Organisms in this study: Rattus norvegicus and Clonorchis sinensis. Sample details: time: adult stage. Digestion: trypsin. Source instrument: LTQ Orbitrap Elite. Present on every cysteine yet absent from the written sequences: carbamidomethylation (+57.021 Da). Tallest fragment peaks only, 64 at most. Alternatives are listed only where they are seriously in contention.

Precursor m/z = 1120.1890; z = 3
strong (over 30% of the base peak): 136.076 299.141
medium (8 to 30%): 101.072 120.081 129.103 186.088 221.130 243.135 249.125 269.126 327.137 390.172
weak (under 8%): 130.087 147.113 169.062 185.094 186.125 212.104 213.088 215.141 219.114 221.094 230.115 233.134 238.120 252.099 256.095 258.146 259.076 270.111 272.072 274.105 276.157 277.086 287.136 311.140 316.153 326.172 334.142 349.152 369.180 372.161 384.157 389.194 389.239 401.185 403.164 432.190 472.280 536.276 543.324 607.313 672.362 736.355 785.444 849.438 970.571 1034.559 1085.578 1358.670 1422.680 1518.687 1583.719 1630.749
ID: YYGQTFADSILEM[+15.9949]LQCASDDGKLEAM[+15.9949]LEK
Certainty: 90%
Other contenders: none close
Modifications: oxidation on M13 and oxidation on M26 | Bond coverage: 11 of 28 | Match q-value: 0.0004 | Protein: Myoglobin (CLF_111409, G7YUT9) | Position in protein: 17-45 | Organism: Clonorchis sinensis | Precursor neutral mass: 3357.545 Da | Residues whose order the peaks leave open: Q4-C16, A17-D20, G21-K22
Fragment ions: Imm-Q at 101.072 | Imm-F at 120.081 | y1-H2O at 129.103 | y1-NH3 at 130.087 | Imm-Y at 136.076 | y1 at 147.113 | internal-GQ at 186.088 | internal-GK at 186.125 | internal-QT-H2O at 212.104 | internal-LE-CO at 215.141 | internal-FA at 219.114 | internal-YG at 221.094 | internal-TF-CO at 221.130 | internal-QT at 230.115 | internal-LE at 243.135 | internal-TF at 249.125 | internal-ADS-H2O at 256.095 | y2-H2O at 258.146 | internal-EM[+15.9949]-H2O at 259.076 | internal-GQT-H2O at 269.126 | internal-ADS at 274.105 | y2 at 276.157 | internal-EM[+15.9949] at 277.086 | internal-GQT at 287.136 | a2 at 299.141 | internal-DSI at 316.153 | b2 at 327.137 | internal-FAD at 334.142 | internal-YGQ at 349.152 | internal-LEM[+15.9949]-H2O at 372.161 | b3 at 384.157 | y3 at 389.239 | internal-LEM[+15.9949] at 390.172 | y4-CH4SO at 472.280 | y4 at 536.276 | y5 at 607.313 | y6-CH4SO at 672.362 | y6 at 736.355 | y7-CH4SO at 785.444 | y7 at 849.438 | y9 at 1034.559 | y10-CH4SO at 1085.578 | y13 at 1422.680 | b14-H2O at 1630.749